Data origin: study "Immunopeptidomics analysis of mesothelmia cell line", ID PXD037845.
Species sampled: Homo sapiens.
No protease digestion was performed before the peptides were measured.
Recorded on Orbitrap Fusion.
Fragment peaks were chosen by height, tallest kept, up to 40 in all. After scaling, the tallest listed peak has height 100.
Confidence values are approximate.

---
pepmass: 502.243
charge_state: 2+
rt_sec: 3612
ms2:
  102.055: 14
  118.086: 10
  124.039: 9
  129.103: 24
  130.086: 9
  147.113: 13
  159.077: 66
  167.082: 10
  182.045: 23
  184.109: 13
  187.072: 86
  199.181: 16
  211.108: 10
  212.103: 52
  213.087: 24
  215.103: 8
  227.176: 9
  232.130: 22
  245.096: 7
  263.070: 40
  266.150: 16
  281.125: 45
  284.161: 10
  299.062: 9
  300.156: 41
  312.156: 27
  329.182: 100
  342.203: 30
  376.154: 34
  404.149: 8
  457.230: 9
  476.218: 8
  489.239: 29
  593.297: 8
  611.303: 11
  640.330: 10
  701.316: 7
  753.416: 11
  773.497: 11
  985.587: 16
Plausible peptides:
1. GELLDM[Oxidation]PNV, probability 0.99
Theoretical neutral mass: 1002.4692 Da
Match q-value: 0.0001
Protein's organism: Homo sapiens
Measured neutral mass: 1002.471 Da
Marked peaks: 102.055 Imm-E, 118.086 y1, 159.077 a2, 184.109 int. PN-CO, 187.072 b2, 199.181 int. LL-CO, 212.103 int. PN, 215.103 y2-NH3, 227.176 int. LL, 232.130 y2, 245.096 int. M[Oxidation]P, 263.070 int. DM[Oxidation], 300.156 b3, 312.156 y3-NH3, 329.182 y3, 342.203 int. LLD, 376.154 int. LDM[Oxidation], 476.218 y4, 489.239 int. LLDM[Oxidation], 611.303 b6-CH4SO, 640.330 y6-CH4SO, 753.416 y7-CH4SO